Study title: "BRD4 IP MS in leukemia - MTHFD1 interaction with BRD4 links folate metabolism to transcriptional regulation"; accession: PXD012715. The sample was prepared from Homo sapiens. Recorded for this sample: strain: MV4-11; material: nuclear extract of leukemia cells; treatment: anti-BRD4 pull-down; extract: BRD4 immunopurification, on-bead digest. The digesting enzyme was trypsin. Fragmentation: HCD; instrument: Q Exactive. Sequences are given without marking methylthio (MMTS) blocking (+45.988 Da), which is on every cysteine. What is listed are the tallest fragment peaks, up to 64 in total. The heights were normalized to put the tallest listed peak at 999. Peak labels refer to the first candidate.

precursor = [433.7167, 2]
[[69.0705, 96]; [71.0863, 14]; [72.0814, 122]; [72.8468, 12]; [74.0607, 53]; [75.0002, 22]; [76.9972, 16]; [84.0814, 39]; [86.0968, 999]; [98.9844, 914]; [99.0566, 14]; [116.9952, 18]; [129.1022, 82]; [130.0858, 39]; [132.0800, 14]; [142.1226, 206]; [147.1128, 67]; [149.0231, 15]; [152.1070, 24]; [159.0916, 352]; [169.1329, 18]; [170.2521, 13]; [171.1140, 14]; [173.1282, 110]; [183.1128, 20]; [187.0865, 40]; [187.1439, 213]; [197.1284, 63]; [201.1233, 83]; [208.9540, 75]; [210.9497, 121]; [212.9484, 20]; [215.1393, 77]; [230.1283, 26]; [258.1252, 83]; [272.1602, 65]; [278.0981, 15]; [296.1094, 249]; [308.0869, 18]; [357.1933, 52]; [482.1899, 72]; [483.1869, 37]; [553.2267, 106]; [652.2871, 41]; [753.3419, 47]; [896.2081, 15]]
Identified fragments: y1 147.1128, y2 296.1094, y3 482.1899, y4 553.2267, y6 753.3419, b2 215.1393, y1-H2O 129.1022, y1-NH3 130.0858, y2-H2O 278.0981, b2-H2O 197.1284, a2 187.1439, int. VA 171.1140, int. TV-CO 173.1282, int. TV-H2O 183.1128, int. TV 201.1233, int. AW-CO 230.1283, int. AW 258.1252, int. TVA 272.1602, int. VAW 357.1933, V immonium 72.0814, T immonium 74.0607, K-NH3 immonium 84.0814, L/I immonium 86.0968, W immonium 159.0916
Possible identities:
#1 ITVAWCK - 98%
Formula: C39H63N9O9S2
Calculated monoisotopic mass: 865.4190 Da
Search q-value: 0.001
Precursor neutral mass: 865.419 Da
Order taken from the database: none